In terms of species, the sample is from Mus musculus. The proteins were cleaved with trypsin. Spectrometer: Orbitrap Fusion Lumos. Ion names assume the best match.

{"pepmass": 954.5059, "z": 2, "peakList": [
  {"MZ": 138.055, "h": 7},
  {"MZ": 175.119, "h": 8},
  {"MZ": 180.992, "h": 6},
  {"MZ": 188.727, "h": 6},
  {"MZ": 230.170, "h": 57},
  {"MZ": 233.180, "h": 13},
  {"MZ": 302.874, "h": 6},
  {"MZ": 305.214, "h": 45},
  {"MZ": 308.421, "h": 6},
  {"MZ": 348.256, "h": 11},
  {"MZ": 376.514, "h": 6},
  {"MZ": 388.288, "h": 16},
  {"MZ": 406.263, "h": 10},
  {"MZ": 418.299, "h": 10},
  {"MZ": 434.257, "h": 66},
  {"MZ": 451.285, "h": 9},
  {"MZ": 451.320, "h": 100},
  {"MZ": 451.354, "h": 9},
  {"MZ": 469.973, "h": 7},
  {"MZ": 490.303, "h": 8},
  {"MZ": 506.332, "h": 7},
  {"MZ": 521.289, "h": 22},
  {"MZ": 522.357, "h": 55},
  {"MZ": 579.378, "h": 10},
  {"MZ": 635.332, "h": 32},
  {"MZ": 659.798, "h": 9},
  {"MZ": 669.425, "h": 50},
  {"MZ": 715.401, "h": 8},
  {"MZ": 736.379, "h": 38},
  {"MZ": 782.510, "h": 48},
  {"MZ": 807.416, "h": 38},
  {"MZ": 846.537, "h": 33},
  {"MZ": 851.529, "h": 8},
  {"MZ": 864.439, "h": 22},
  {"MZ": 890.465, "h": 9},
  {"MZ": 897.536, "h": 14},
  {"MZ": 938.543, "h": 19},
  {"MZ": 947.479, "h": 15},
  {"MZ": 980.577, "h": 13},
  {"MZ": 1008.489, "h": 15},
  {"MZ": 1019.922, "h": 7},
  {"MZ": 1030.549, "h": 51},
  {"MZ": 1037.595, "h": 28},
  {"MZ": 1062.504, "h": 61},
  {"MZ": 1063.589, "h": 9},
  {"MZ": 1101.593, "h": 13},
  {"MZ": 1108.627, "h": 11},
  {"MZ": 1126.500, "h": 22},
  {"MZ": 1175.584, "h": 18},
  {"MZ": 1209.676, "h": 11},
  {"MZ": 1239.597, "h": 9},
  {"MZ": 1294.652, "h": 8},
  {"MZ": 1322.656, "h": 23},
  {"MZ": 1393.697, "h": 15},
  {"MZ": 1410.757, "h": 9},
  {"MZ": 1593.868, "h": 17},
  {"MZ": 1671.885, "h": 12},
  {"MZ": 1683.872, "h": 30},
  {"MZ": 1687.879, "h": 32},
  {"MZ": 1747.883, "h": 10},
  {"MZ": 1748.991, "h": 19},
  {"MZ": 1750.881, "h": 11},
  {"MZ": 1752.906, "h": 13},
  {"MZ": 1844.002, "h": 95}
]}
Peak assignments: 451.320 y(1), 522.357 y(2), 669.425 y(3), 782.510 y(4), 897.536 y(5), 1101.593 y(7), 434.257 b(1), 521.289 b(2), 635.332 b(3), 736.379 b(4), 807.416 b(5), 864.439 b(6), 1126.500 b(8), 980.577 y(6)-CH4SO, 1037.595 y(7)-CH4SO, 1108.627 y(8)-CH4SO, 1209.676 y(9)-CH4SO, 1410.757 y(11)-CH4SO, 947.479 b(7)-CH4SO, 1062.504 b(8)-CH4SO, 1175.584 b(9)-CH4SO, 1322.656 b(10)-CH4SO, 1393.697 b(11)-CH4SO, 406.263 a(1), 305.214 cleaved tag
Potential peptides:
- [+304.2071]-ESNTAGM[+15.9949]DIFAK[+304.2071] [99%]
PTMs: a TMTpro tag on the N-terminus, oxidation on M7 and a TMTpro tag on K12; Calculated mass: 1906.9956 Da; Precursor error: +0.9 ppm; Explained intensity: 55%; Backbone bonds with an ion: 11 of 11; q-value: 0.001; Protein's organism: Mus musculus; Observed mass: 1906.997 Da; Specificity: one end was not made by the enzyme; Residues whose order the peaks leave open: none